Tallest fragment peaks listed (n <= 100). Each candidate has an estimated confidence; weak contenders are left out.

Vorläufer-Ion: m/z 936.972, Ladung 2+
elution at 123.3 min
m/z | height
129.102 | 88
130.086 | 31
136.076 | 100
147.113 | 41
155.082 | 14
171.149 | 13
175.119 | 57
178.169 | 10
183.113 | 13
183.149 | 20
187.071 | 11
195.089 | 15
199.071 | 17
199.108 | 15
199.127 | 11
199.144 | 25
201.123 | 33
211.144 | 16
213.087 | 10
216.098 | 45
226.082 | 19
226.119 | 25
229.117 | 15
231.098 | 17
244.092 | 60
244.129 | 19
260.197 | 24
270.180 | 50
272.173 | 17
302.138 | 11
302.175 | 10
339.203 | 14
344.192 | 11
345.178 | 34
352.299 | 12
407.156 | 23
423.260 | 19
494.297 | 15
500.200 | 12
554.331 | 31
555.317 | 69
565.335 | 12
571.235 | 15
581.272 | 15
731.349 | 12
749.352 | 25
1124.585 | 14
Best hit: NEYDKVISETEAAYLK
How sure: secure
Monoisotopic mass: 1871.9153 Da | Explained intensity: 45% | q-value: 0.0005 | Taxon: Chlamydomonas reinhardtii | Observed mass: 1871.929 Da | Stretches of unproven order: N1-E2, D4-V6, I7-E11
Fragment matches: 136.076 [Y immonium]; 129.102 [y1-H2O]; 244.092 [b2]; 216.098 [a2]; 147.113 [y1]; 130.086 [y1-NH3]; 749.352 [b6]; 260.197 [y2]; 407.156 [b3]; 226.082 [b2-H2O]; 423.260 [y3]; 581.272 [b10-H2O 2+]; 494.297 [y4]; 1124.585 [y10]; 565.335 [y5]

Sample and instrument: The sample comes from Chlamydomonas reinhardtii. Sample details: strain: M32; genotype: wild type; material: isolated cilia. Digested with trypsin. The instrument in this experiment was Q Exactive HF; ions were fragmented by HCD.